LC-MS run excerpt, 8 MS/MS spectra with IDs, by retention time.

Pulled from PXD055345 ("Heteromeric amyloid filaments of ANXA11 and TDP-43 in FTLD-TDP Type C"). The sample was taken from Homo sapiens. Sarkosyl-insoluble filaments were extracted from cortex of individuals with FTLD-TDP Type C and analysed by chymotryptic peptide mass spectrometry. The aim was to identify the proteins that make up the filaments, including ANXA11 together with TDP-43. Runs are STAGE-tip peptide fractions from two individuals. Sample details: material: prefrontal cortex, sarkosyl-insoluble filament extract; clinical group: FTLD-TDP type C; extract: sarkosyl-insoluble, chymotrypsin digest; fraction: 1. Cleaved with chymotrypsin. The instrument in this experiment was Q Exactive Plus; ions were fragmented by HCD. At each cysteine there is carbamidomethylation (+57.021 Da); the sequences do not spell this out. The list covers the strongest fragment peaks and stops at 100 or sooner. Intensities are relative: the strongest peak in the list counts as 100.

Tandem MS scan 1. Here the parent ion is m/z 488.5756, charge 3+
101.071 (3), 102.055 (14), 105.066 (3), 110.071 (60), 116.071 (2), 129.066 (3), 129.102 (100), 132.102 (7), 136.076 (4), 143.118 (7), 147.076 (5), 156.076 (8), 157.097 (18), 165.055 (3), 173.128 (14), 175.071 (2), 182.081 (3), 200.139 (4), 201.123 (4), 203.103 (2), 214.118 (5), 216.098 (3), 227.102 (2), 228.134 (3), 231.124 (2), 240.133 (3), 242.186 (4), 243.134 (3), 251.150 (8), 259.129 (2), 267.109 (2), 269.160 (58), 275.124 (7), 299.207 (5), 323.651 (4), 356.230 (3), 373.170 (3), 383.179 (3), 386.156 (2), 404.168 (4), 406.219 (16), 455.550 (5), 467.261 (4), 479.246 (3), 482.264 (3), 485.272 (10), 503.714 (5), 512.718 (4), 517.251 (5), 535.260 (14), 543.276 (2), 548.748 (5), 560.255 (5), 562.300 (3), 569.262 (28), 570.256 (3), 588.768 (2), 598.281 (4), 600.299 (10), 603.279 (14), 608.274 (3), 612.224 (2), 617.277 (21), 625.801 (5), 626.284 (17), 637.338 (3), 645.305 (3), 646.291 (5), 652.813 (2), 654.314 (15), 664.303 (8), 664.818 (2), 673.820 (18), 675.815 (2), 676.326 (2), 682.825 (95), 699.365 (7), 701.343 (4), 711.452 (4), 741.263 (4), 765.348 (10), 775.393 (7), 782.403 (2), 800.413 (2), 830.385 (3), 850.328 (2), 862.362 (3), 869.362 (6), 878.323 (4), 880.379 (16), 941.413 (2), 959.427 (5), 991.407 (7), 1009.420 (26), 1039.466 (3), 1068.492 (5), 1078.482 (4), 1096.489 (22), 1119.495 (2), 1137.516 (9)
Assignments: 132.102 [y1] | 269.160 [y2] | 406.219 [y3] | 535.260 [y4] | 664.303 [y5] | 765.348 [y6] | 383.179 [y6++] | 880.379 [y7] | 1009.420 [y8] | 1137.516 [y9] | 569.262 [y9++] | 625.801 [y10++] | 654.314 [y11++] | 682.825 [y12++] | 455.550 [y12+++] | 157.097 [b2] | 214.118 [b3] | 699.365 [b7] | 800.413 [b8] | 598.281 [b11++] | 251.150 [y2-H2O] | 517.251 [y4-H2O] | 259.129 [y4-H2O++] | 646.291 [y5-H2O] | 323.651 [y5-H2O++] | 862.362 [y7-H2O] | 991.407 [y8-H2O] | 1119.495 [y9-H2O] | 560.255 [y9-H2O++] | 645.305 [y11-H2O++] | 673.820 [y12-H2O++] | 782.403 [b8-H2O] | 129.102 [a2] | 228.134 [internal GGI] | 242.186 [internal IK] | 267.109 [internal EH] | 275.124 [internal HH] | 299.207 [internal GIK] | 356.230 [internal GGIK] | 373.170 [internal KED] | 386.156 [internal EHH-H2O] | 404.168 [internal EHH] | 102.055 [E immonium] | 110.071 [H immonium]
Call: VGGIKEDTEEHHL
Match probability: 99%
Other candidates: none
PTMs: none
Monoisotopic mass: 1462.7052 Da
Cleavages seen: 12 of 12

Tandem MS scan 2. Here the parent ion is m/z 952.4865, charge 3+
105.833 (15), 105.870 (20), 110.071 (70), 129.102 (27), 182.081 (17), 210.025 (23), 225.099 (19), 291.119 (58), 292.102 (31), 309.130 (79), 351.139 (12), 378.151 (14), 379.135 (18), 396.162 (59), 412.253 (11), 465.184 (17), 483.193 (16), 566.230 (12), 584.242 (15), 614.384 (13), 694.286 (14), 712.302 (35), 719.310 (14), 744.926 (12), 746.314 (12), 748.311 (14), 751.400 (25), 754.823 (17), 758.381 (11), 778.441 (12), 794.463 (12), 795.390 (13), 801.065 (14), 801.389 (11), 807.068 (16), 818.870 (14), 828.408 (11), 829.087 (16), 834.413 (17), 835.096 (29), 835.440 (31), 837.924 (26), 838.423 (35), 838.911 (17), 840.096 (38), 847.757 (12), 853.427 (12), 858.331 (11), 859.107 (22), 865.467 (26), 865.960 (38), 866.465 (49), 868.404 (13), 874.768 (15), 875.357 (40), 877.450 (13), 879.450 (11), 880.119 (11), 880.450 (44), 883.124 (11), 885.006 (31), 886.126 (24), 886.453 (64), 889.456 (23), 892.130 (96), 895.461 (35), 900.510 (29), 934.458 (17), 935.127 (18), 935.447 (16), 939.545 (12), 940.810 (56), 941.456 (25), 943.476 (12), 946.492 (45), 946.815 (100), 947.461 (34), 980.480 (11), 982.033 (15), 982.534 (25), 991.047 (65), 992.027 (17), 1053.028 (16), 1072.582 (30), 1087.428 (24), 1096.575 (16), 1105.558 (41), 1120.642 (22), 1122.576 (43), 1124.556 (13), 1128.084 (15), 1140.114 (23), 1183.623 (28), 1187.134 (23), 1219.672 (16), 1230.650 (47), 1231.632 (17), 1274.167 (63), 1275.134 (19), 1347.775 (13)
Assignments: 182.081 [y1] | 751.400 [y7] | 879.450 [y8] | 1120.642 [y10] | 1347.775 [y12] | 778.441 [y14++] | 885.006 [y16++] | 991.047 [y18++] | 1072.582 [y19++] | 1187.134 [y21++] | 1230.650 [y22++] | 1274.167 [y23++] | 895.461 [y24+++] | 309.130 [b3] | 396.162 [b4] | 483.193 [b5] | 584.242 [b6] | 712.302 [b7] | 875.357 [b8] | 1087.428 [b10] | 719.310 [b13++] | 754.823 [b14++] | 818.870 [b15++] | 868.404 [b16++] | 1053.028 [b19++] | 982.033 [y18-H2O++] | 982.534 [y18-NH3++] | 1128.084 [y20-NH3++] | 291.119 [b3-H2O] | 292.102 [b3-NH3] | 378.151 [b4-H2O] | 379.135 [b4-NH3] | 465.184 [b5-H2O] | 566.230 [b6-H2O] | 694.286 [b7-H2O] | 858.331 [b8-NH3] | 746.314 [b14-NH3++] | 980.480 [b18-NH3++] | 946.492 [p-H2O+++] | 946.815 [p-NH3+++] | 225.099 [internal HS] | 110.071 [H immonium]
Call: GNHSSTQYPDVNHAKVKLQGKEVGVY
Match probability: 99%
Other candidates: none
PTMs: none
Monoisotopic mass: 2854.4362 Da
Cleavages seen: 16 of 25
Protein: Malate dehydrogenase, cytoplasmic (MDH1, P40925)
Organism: Homo sapiens

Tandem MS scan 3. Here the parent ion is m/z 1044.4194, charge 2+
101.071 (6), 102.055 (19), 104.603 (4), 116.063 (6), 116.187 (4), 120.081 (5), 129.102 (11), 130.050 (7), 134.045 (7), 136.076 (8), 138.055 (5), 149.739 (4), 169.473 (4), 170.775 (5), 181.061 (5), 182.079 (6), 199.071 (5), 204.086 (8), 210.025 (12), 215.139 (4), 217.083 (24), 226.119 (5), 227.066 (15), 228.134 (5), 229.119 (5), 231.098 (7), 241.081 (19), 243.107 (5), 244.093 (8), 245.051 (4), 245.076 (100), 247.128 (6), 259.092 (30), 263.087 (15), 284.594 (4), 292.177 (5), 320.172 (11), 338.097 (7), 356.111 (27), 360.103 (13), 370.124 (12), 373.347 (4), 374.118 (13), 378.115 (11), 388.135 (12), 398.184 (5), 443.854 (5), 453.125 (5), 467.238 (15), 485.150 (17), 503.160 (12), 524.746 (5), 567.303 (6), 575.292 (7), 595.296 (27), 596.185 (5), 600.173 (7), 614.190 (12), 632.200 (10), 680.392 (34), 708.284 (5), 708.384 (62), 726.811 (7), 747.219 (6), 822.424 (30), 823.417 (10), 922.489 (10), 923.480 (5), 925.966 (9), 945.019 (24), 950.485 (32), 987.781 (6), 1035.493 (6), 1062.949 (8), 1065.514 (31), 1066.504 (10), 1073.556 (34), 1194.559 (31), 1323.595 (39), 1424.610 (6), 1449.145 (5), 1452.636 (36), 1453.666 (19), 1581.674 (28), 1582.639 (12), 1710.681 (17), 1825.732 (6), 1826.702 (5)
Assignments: 134.045 [y1] | 263.087 [y2] | 378.115 [y3] | 320.172 [b2] | 467.238 [b3] | 595.296 [b4] | 708.384 [b5] | 822.424 [b6] | 950.485 [b7] | 1065.514 [b8] | 1194.559 [b9] | 1323.595 [b10] | 1452.636 [b11] | 726.811 [b11++] | 1581.674 [b12] | 1825.732 [b14] | 245.076 [y2-H2O] | 360.103 [y3-H2O] | 747.219 [y6-H2O] | 524.746 [b8-NH3++] | 292.177 [a2] | 567.303 [a4] | 680.392 [a5] | 922.489 [a7] | 228.134 [internal IN] | 231.098 [internal EE-CO] | 241.081 [internal EE-H2O] | 243.107 [internal NQ] | 244.093 [internal QD] | 259.092 [internal EE] | 356.111 [internal DEE-H2O] | 370.124 [internal EEE-H2O] | 374.118 [internal DEE] | 388.135 [internal EEE] | 503.160 [internal DEEE] | 101.071 [Q immonium] | 102.055 [E immonium] | 120.081 [F immonium] | 136.076 [Y immonium]
Call: RYFQINQDEEEEEDED
Match probability: 99%
Other candidates: none
PTMs: none
Monoisotopic mass: 2086.8240 Da
Cleavages seen: 14 of 15
Protein: Large ribosomal subunit protein eL22 (RPL22, P35268)
Organism: Homo sapiens

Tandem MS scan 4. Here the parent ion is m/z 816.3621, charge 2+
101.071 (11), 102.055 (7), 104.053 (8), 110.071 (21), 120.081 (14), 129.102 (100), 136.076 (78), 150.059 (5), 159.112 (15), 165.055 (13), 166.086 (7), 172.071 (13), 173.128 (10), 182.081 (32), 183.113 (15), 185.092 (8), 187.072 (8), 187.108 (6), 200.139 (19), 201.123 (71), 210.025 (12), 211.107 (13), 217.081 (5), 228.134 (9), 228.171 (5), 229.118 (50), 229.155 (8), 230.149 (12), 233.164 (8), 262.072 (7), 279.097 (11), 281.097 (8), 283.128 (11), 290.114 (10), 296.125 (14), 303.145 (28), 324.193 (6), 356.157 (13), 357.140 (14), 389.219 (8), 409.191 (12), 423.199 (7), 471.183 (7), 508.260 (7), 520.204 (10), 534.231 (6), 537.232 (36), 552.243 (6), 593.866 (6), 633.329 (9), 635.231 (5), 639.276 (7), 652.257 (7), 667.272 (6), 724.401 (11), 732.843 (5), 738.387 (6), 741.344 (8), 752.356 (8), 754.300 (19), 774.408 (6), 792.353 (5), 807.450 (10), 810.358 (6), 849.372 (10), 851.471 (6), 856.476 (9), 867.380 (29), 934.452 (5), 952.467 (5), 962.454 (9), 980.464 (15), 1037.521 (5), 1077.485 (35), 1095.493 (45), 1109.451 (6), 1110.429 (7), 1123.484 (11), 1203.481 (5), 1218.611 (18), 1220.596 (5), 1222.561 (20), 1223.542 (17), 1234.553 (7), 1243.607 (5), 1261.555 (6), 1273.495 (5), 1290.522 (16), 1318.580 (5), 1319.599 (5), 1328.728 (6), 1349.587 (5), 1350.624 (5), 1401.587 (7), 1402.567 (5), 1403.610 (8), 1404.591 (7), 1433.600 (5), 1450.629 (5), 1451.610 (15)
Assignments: 182.081 [y1] | 296.125 [y2] | 537.232 [y5] | 652.257 [y6] | 1203.481 [y11] | 1290.522 [y12] | 1403.610 [y13] | 229.118 [b2] | 810.358 [b7] | 867.380 [b8] | 980.464 [b9] | 1095.493 [b10] | 1450.629 [b14] | 279.097 [y2-NH3] | 520.204 [y5-NH3] | 635.231 [y6-NH3] | 1273.495 [y12-NH3] | 211.107 [b2-H2O] | 324.193 [b3-H2O] | 792.353 [b7-H2O] | 849.372 [b8-H2O] | 962.454 [b9-H2O] | 1077.485 [b10-H2O] | 1261.555 [b12-H2O] | 1318.580 [b13-H2O] | 1433.600 [b14-NH3] | 102.055 [a1] | 201.123 [a2] | 952.467 [a9] | 172.071 [internal GN] | 185.092 [internal PS] | 356.157 [internal PSGN] | 357.140 [internal DPSG] | 423.199 [internal HGID] | 110.071 [H immonium] | 136.076 [Y immonium]
Call: EVISDEHGIDPSGNY
Match probability: 99%
Other candidates: none
PTMs: none
Monoisotopic mass: 1630.7111 Da
Cleavages seen: 9 of 14
Protein: Tubulin beta-3 chain (TUBB3, Q13509)
Organism: Homo sapiens

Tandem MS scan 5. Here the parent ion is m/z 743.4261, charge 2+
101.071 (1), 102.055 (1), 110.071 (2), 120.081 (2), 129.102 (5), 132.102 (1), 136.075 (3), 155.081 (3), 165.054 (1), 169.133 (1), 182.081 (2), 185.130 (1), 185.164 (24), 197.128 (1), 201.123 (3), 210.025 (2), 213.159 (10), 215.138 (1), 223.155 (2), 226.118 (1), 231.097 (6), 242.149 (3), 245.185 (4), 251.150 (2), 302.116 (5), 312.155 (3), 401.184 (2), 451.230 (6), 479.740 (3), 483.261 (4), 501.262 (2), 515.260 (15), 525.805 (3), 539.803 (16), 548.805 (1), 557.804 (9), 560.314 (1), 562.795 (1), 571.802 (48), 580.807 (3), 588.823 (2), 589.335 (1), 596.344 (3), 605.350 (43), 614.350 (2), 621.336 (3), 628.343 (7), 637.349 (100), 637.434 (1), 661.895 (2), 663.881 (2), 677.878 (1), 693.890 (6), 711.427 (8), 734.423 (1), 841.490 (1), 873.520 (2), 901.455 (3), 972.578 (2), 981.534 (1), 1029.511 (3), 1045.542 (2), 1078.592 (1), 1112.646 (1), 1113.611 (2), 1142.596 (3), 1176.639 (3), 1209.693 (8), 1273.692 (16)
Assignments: 132.102 [y1] | 245.185 [y2] | 873.520 [y8] | 972.578 [y9] | 560.314 [y10++] | 1176.639 [y11] | 588.823 [y11++] | 1273.692 [y12] | 637.349 [y12++] | 693.890 [y13++] | 213.159 [b2] | 1113.611 [b10] | 621.336 [b12++] | 677.878 [b13++] | 1112.646 [y11-CH4SO] | 1209.693 [y12-CH4SO] | 605.350 [y12-CH4SO++] | 628.343 [y12-H2O++] | 661.895 [y13-CH4SO++] | 185.164 [a2] | 711.427 [p-CH4SO++] | 734.423 [p-H2O++] | 155.081 [internal PG] | 185.130 [internal AI] | 242.149 [internal GAI] | 302.116 [internal PGM(ox)] | 401.184 [internal PGM(ox)V] | 102.055 [E immonium]
Call: VLPGM(ox)VERSKGAIL
Match probability: 99%
Other candidates: none
PTMs: oxidation on M5
Monoisotopic mass: 1484.8385 Da
Cleavages seen: 9 of 13
Protein: Very-long-chain 3-oxoacyl-CoA reductase (HSD17B12, Q53GQ0)
Organism: Homo sapiens

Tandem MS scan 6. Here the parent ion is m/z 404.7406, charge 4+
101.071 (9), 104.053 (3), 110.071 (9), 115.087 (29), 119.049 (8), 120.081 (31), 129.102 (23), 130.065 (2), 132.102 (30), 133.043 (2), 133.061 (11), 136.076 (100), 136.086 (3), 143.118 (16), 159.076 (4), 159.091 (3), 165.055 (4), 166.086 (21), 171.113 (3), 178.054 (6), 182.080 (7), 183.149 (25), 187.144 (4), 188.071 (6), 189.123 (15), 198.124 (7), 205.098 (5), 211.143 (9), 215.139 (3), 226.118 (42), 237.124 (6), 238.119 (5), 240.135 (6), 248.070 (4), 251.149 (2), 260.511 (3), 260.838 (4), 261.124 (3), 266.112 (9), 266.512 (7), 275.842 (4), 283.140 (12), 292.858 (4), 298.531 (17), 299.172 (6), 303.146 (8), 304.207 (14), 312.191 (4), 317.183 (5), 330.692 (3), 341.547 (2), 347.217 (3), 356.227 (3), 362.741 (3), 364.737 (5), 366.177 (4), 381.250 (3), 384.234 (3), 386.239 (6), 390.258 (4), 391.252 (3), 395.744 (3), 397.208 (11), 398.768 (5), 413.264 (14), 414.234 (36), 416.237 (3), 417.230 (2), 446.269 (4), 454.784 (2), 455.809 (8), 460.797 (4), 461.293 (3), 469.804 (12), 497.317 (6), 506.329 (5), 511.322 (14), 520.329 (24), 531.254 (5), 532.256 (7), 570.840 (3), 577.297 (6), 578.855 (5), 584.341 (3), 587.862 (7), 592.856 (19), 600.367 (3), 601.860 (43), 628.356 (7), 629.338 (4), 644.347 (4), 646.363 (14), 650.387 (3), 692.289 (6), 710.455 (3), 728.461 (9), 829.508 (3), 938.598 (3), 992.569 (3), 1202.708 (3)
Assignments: 132.102 [y1] | 189.123 [y2] | 317.183 [y3] | 414.234 [y4] | 577.297 [y5] | 386.239 [b3] | 728.461 [b6] | 364.737 [b6++] | 413.264 [b7++] | 275.842 [b7+++] | 938.598 [b8] | 469.804 [b8++] | 520.329 [b9++] | 347.217 [b9+++] | 1202.708 [b10] | 601.860 [b10++] | 650.387 [b11++] | 171.113 [y2-H2O] | 299.172 [y3-H2O] | 397.208 [y4-NH3] | 240.135 [b2-H2O] | 710.455 [b6-H2O] | 356.227 [b6-NH3++] | 460.797 [b8-H2O++] | 461.293 [b8-NH3++] | 511.322 [b9-H2O++] | 592.856 [b10-H2O++] | 183.149 [internal PI-CO] | 187.144 [internal LT-CO] | 198.124 [internal PQ-CO] | 211.143 [internal PI] | 215.139 [internal LT] | 226.118 [internal PQ] | 261.124 [internal YP] | 283.140 [internal PQG] | 312.191 [internal LTP] | 101.071 [Q immonium] | 136.076 [Y immonium]
Call: KEKKLTPITYPQGL
Match probability: 99%
Other candidates: none
PTMs: none
Monoisotopic mass: 1614.9345 Da
Cleavages seen: 9 of 13
Protein: Ras-related C3 botulinum toxin substrate 1 (RAC1, P63000)
Organism: Homo sapiens

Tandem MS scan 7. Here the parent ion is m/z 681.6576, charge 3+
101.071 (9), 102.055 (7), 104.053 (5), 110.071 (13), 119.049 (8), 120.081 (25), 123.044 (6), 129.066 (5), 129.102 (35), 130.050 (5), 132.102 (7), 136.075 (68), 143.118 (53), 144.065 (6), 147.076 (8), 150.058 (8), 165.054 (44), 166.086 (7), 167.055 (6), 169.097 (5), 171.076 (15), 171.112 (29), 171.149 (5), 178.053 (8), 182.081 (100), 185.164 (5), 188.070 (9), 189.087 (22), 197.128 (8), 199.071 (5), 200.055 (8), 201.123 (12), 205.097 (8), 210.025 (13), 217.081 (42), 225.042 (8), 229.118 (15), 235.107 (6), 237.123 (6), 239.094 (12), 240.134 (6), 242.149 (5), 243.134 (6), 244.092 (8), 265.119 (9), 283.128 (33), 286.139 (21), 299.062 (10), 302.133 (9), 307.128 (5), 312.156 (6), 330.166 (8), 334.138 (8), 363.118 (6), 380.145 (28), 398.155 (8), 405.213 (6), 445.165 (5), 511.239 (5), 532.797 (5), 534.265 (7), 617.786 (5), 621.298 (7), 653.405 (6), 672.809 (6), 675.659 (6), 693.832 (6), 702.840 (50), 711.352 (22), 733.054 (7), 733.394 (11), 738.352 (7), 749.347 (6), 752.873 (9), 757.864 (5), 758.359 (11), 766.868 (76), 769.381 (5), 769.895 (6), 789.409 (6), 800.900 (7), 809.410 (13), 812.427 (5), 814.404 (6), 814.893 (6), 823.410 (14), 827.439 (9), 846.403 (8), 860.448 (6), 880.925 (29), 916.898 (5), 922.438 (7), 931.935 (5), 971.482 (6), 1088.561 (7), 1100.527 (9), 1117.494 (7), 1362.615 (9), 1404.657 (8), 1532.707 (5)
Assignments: 182.081 [y1] | 283.128 [y2] | 398.155 [y3] | 511.239 [y4] | 171.112 [b2] | 286.139 [b3] | 702.840 [b13++] | 766.868 [b14++] | 823.410 [b15++] | 880.925 [b16++] | 265.119 [y2-H2O] | 380.145 [y3-H2O] | 693.832 [b13-H2O++] | 757.864 [b14-H2O++] | 758.359 [b14-NH3++] | 814.404 [b15-H2O++] | 814.893 [b15-NH3++] | 922.438 [b17-H2O++] | 143.118 [a2] | 675.659 [p-H2O+++] | 189.087 [internal DT-CO] | 199.071 [internal DT-H2O] | 201.123 [internal ID-CO] | 217.081 [internal DT] | 229.118 [internal ID] | 242.149 [internal QI] | 243.134 [internal IE] | 244.092 [internal DQ] | 312.156 [internal IDT-H2O] | 330.166 [internal IDT] | 405.213 [internal FEK] | 101.071 [Q immonium] | 102.055 [E immonium] | 120.081 [F immonium] | 136.075 [Y immonium]
Call: AVDFEKRIEGSGDQIDTY
Match probability: 90%
Other candidates: none
PTMs: none
Monoisotopic mass: 2041.9593 Da
Cleavages seen: 7 of 17
Protein: Dynamin-1 (DNM1, Q05193)
Organism: Homo sapiens

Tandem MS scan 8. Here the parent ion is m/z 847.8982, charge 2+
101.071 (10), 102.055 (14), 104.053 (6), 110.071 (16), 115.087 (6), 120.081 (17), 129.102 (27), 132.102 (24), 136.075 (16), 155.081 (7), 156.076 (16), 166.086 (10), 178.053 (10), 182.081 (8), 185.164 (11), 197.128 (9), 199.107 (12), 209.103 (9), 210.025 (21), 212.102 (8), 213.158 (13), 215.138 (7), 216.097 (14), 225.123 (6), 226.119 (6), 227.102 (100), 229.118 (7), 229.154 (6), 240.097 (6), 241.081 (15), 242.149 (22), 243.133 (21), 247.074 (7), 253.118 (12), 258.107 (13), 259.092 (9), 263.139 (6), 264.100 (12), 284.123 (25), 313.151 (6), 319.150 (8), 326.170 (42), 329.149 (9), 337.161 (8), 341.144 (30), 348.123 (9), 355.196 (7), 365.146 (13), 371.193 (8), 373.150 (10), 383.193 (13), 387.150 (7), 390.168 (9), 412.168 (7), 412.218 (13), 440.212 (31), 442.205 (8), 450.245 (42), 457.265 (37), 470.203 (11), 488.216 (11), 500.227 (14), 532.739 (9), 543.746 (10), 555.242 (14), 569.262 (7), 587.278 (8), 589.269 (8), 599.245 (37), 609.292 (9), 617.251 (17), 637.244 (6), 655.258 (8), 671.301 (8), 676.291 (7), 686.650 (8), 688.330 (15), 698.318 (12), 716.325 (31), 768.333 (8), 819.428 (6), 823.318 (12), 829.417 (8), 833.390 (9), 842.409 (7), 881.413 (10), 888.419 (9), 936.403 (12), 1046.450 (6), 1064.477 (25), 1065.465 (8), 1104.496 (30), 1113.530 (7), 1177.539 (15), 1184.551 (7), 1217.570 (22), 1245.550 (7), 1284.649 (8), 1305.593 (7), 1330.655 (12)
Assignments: 132.102 [y1] | 676.291 [b6] | 823.318 [b7] | 412.168 [b7++] | 936.403 [b8] | 1064.477 [b9] | 532.739 [b9++] | 1177.539 [b10] | 589.269 [b10++] | 1305.593 [b11] | 243.133 [y2-H2O] | 500.227 [y4-H2O] | 199.107 [b2-NH3] | 1046.450 [b9-H2O] | 101.071 [Q immonium] | 102.055 [E immonium] | 104.053 [M immonium]
Call: KSMEAEM(ox)IQLQEEL
Match probability: 90%
Other candidates: none
PTMs: oxidation on M7
Monoisotopic mass: 1693.7903 Da
Cleavages seen: 7 of 13
Protein: Myosin-9 (MYH9, P35579)
Organism: Homo sapiens